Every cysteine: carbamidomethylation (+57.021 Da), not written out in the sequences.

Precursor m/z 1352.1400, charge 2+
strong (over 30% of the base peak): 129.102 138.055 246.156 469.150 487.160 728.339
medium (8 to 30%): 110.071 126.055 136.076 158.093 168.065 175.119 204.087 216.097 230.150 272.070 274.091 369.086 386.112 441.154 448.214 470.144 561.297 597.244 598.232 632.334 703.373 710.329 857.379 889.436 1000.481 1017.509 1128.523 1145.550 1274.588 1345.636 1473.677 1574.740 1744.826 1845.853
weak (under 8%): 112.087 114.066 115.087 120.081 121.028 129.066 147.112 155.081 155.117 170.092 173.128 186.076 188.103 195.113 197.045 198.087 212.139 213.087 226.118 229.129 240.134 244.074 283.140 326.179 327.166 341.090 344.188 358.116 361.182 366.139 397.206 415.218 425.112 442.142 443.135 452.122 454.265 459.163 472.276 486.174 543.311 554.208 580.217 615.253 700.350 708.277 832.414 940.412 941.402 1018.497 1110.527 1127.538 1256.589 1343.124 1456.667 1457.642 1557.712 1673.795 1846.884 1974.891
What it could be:
1) CQNSK[Acetyl]LEAAVAQSEQQGEAALSDAR 70%
2) [Acetyl]-CQNSKLEAAVAQSEQQGEAALSDAR 30%
Same sequence; the site is what is uncertain.
Neutral mass: 2702.265 Da
Annotation (top candidate):
* 112.087 = immonium R-NH3
* 158.093 = y1-NH3
* 175.119 = y1
* 229.129 = y2-NH3
* 246.156 = y2
* 272.070 = b2-NH3
* 361.182 = y3
* 386.112 = b3-NH3
* 448.214 = y4
* 561.297 = y5
* 632.334 = y6
* 703.373 = y7
* 832.414 = y8
* 889.436 = y9
* 1127.538 = y11-H2O
* 1128.523 = b21²⁺
* 1145.550 = y11
* 1256.589 = y12-H2O
* 1274.588 = y12
* 1343.124 = p-H2O²⁺

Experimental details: Organism(s): Homo sapiens. Conditions of this sample: material: primary fibroblasts; treatment: untreated control; extract: cytoplasmic fraction; method: LC-MS/MS data-dependent, Q Exactive, label-free. The protein sample was treated with trypsin for digestion. The method of fragmentation was HCD.